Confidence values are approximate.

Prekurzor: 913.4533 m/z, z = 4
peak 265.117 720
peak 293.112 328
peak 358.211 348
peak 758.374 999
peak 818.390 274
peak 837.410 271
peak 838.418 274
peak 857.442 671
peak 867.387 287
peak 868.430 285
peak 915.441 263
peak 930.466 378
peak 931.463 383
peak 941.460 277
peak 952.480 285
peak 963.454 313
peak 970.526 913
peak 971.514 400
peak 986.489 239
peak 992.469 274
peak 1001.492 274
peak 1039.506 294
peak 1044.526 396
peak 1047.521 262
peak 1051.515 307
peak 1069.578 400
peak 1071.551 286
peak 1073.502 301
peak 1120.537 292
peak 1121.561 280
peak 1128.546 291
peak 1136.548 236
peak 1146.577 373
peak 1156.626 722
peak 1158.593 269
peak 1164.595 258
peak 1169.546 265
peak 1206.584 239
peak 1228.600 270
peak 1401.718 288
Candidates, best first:
  EYPFILDAFQREAIQCVDNNQSVLVSAHTSAGK (0.90)
Modifications: none
Calculated monoisotopic mass: 3649.7835 Da
Precursor error: +0.2 ppm
Bonds covered: 6 of 32
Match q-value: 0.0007
Order taken from the database: E1-Y2, P3-Q15, C16-Q21, S22-V23, S26-K33
Peak identities: y8 758.374; y9 857.442; y10 970.526; y12 1156.626; y18++ 915.441; b2 293.112; b10-H2O 1206.584; b14-H2O++ 838.418; a2 265.117; int PFI 358.211

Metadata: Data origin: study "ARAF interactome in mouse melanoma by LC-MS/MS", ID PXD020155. The biological source of the sample is Mus musculus. The sample: strain: NRAS-mutated mouse melanoma cells; material: cultured melanoma cells; medium: HAM F-12 with 10% fetal bovine serum; extract: anti-ARAF immunoprecipitation, on-bead tryptic digest. Peptides were generated by digestion with trypsin. Data were collected with HCD fragmentation on Q Exactive HF-X.